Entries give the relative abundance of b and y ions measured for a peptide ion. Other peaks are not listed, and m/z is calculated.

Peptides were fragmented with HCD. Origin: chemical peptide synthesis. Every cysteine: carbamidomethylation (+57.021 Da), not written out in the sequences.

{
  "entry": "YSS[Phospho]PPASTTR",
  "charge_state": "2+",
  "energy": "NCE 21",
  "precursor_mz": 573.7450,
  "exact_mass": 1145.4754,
  "peaks": [[729.389, 100, "y7"], [365.198, 58, "y7 2+"], [418.101, 53, "b3"], [632.336, 27, "y6"], [251.103, 23, "b2"], [896.387, 23, "y8"], [448.697, 11, "y8 2+"], [464.246, 11, "y4"], [983.419, 11, "y9"], [535.283, 10, "y5"], [377.214, 7, "y3"], [492.213, 7, "y9 2+"], [175.119, 3, "y1"], [276.167, 3, "y2"], [316.672, 3, "y6 2+"], [683.244, 2, "b6"]]
}

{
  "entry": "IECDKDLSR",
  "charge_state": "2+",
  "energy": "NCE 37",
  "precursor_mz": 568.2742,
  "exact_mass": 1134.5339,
  "peaks": [[893.415, 100, "y7"], [447.211, 71, "y7 2+"], [618.357, 63, "y5"], [375.235, 56, "y3"], [733.384, 52, "y6"], [490.262, 51, "y4"], [1022.457, 47, "y8"], [511.732, 45, "y8 2+"], [243.134, 32, "b2"], [175.119, 23, "y1"], [262.151, 15, "y2"], [309.682, 6, "y5 2+"], [367.196, 5, "y6 2+"], [761.313, 5, "b6"], [403.165, 4, "b3"], [874.398, 2, "b7"]]
}

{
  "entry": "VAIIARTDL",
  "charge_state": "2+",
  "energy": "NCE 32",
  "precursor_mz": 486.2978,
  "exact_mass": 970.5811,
  "peaks": [[688.399, 100, "y6"], [575.315, 71, "y5"], [801.483, 67, "y7"], [872.520, 38, "y8"], [171.113, 33, "b2"], [284.197, 10, "b3"], [504.278, 5, "y4"], [132.102, 3, "y1"], [840.494, 3, "b8"], [344.703, 1, "y6 2+"], [401.245, 1, "y7 2+"]]
}

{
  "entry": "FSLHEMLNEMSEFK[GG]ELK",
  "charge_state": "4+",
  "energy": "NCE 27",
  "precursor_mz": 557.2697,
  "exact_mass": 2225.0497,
  "peaks": [[994.520, 100, "y7"], [778.446, 84, "y5"], [551.255, 73, "b9 2+"], [631.377, 60, "y4"], [907.488, 48, "y6"], [693.989, 47, "b16 3+"], [745.334, 45, "b6"], [693.668, 44, "y16 3+"], [147.113, 42, "y1"], [1101.503, 42, "b9"], [260.197, 37, "y2"], [389.727, 32, "y5 2+"], [972.461, 30, "b8"], [858.418, 29, "b7"], [389.239, 28, "y3"], [563.284, 26, "y8 2+"], [684.827, 25, "y10 2+"], [486.734, 24, "b8 2+"], [1125.561, 22, "y8"], [497.764, 19, "y7 2+"], [664.657, 17, "y15 3+"], [485.251, 16, "b4"], [626.962, 15, "y14 3+"], [235.108, 14, "b2"], [614.293, 12, "b5"], [627.805, 12, "y9 2+"], [660.292, 12, "b11 2+"], [429.713, 9, "b7 2+"], [454.248, 8, "y6 2+"], [741.369, 8, "y11 2+"], [538.262, 7, "y12 3+"], [316.192, 6, "y4 2+"], [616.776, 6, "b10 2+"], [373.171, 5, "b6 2+"], [243.129, 4, "b4 2+"]]
}

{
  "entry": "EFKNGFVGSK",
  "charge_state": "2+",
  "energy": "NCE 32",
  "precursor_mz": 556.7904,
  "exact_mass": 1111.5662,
  "peaks": [[708.367, 100, "y7"], [291.166, 74, "y3"], [594.325, 55, "y6"], [418.735, 49, "y8 2+"], [147.113, 42, "y1"], [836.462, 39, "y8"], [390.235, 31, "y4"], [492.269, 28, "y9 2+"], [234.145, 27, "y2"], [537.303, 10, "y5"], [277.118, 7, "b2"], [519.256, 4, "b4"], [966.468, 3, "b9"], [983.531, 3, "y9"], [405.213, 2, "b3"], [723.346, 2, "b6"], [822.414, 2, "b7"]]
}

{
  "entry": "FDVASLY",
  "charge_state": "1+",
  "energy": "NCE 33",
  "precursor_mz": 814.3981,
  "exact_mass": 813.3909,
  "peaks": [[263.103, 100, "b2"], [362.171, 90, "b3"], [433.208, 20, "b4"], [295.165, 19, "y2"], [520.240, 16, "b5"], [182.081, 12, "y1"], [633.324, 3, "b6"], [382.197, 2, "y3"], [453.234, 2, "y4"]]
}

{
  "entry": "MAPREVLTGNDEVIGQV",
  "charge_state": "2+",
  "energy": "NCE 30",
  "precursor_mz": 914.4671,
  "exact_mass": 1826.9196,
  "peaks": [[1412.684, 100, "b13"], [657.311, 96, "b12 2+"], [1313.615, 96, "b12"], [797.434, 75, "b7"], [1525.768, 56, "b14"], [684.350, 42, "b6"], [303.166, 40, "y3"], [898.482, 40, "b8"], [1184.573, 34, "b11"], [246.145, 33, "y2"], [592.790, 33, "b11 2+"], [1582.789, 32, "b15"], [706.846, 31, "b13 2+"], [416.250, 28, "y4"], [203.085, 16, "b2"], [1069.546, 16, "b10"], [585.281, 10, "b5"], [955.503, 10, "b9"], [456.239, 5, "b4"], [515.319, 5, "y5"], [813.428, 5, "y15 2+"], [855.928, 5, "b16 2+"], [118.086, 4, "y1"], [535.277, 4, "b10 2+"], [791.898, 4, "b15 2+"]]
}

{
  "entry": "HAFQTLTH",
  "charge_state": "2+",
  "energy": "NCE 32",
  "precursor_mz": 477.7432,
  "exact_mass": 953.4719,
  "peaks": [[156.077, 100, "y1"], [209.103, 62, "b2"], [257.124, 43, "y2"], [746.383, 19, "y6"], [817.420, 15, "y7"], [585.278, 13, "b5"], [484.230, 11, "b4"], [356.172, 10, "b3"], [471.256, 9, "y4"], [698.362, 9, "b6"], [799.410, 8, "b7"], [370.208, 7, "y3"], [599.315, 4, "y5"], [400.208, 3, "b7 2+"], [409.214, 2, "y7 2+"], [293.143, 1, "b5 2+"]]
}

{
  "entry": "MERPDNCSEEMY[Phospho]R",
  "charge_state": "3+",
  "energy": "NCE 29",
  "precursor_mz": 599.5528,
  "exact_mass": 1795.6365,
  "peaks": [[549.189, 100, "y3"], [678.232, 90, "y4"], [743.314, 86, "b6"], [894.306, 83, "y6"], [807.274, 68, "y5"], [418.149, 34, "y2"], [452.176, 33, "b7 2+"], [629.271, 30, "b5"], [417.191, 26, "b3"], [903.345, 24, "b7"], [175.119, 20, "y1"], [768.784, 20, "y11 2+"], [372.161, 19, "b6 2+"], [990.377, 19, "b8"], [833.305, 15, "y12 2+"], [275.098, 14, "y3 2+"], [495.692, 14, "b8 2+"], [1119.419, 10, "b9"]]
}

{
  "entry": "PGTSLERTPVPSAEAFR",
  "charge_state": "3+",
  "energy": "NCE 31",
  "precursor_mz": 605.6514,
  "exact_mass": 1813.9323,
  "peaks": [[777.389, 100, "y7"], [859.447, 70, "y16 2+"], [389.198, 40, "y7 2+"], [680.336, 35, "y6"], [830.936, 33, "y15 2+"], [780.412, 27, "y14 2+"], [155.081, 26, "b2"], [175.119, 16, "y1"], [1038.558, 16, "b10"], [519.783, 14, "b10 2+"], [593.304, 14, "y5"], [736.896, 14, "y13 2+"], [256.129, 13, "b3"], [421.722, 12, "b8 2+"], [470.248, 11, "b9 2+"], [393.224, 10, "y3"], [615.833, 9, "y11 2+"], [842.437, 9, "b8"], [456.245, 8, "b5"], [973.510, 6, "y9"], [522.267, 5, "y4"], [741.389, 4, "b7"], [371.198, 3, "b7 2+"], [585.288, 3, "b6"], [876.457, 3, "y8"], [1074.558, 3, "y10"], [322.187, 2, "y2"], [343.161, 2, "b4"], [711.865, 2, "b14 2+"], [297.156, 1, "y5 2+"], [747.383, 1, "b15 2+"]]
}

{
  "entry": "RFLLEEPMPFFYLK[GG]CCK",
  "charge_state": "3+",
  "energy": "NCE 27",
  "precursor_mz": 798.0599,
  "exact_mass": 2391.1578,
  "peaks": [[788.430, 100, "b6"], [1016.523, 99, "b8"], [688.828, 87, "y9 2+"], [1376.649, 52, "y9"], [1132.528, 32, "y7"], [985.459, 30, "y6"], [822.396, 22, "y5"], [709.312, 20, "y4"], [1260.645, 18, "b10"], [1279.596, 15, "y8"], [1407.713, 12, "b11"], [147.113, 11, "y1"], [467.174, 11, "y3"], [566.768, 11, "y7 2+"], [659.388, 11, "b5"], [443.245, 10, "b7 2+"], [394.719, 9, "b6 2+"], [557.292, 9, "b9 2+"], [704.360, 9, "b11 2+"], [630.826, 8, "b10 2+"], [802.875, 6, "y11 2+"], [355.160, 4, "y4 2+"], [640.302, 4, "y8 2+"]]
}

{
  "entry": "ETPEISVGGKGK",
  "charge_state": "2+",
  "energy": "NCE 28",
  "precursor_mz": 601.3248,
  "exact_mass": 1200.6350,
  "peaks": [[486.280, 100, "y10 2+"], [971.552, 22, "y10"], [632.373, 20, "y7"], [745.457, 13, "y8"], [446.272, 7, "y5"], [231.098, 5, "b2"], [536.803, 4, "y11 2+"], [545.341, 4, "y6"], [874.499, 4, "y9"], [204.134, 2, "y2"], [457.193, 1, "b4"]]
}

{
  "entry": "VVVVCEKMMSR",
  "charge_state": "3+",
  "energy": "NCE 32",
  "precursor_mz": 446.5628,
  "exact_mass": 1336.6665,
  "peaks": [[471.204, 100, "y7 2+"], [520.738, 77, "y8 2+"], [941.400, 77, "y7"], [199.144, 68, "b2"], [570.272, 61, "y9 2+"], [781.370, 37, "y6"], [524.232, 36, "y4"], [652.327, 35, "y5"], [1040.469, 19, "y8"], [393.191, 16, "y3"], [619.806, 16, "y10 2+"], [175.119, 14, "y1"], [262.151, 8, "y2"], [298.213, 5, "b3"], [326.667, 2, "y5 2+"], [391.188, 2, "y6 2+"]]
}

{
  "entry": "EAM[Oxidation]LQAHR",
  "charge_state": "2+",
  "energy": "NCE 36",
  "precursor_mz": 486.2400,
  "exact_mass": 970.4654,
  "peaks": [[175.119, 100, "y1"], [511.274, 92, "y4"], [383.215, 91, "y3"], [624.358, 83, "y5"], [312.178, 45, "y2"], [201.087, 20, "b2"], [348.122, 18, "b3"], [386.200, 10, "y6 2+"]]
}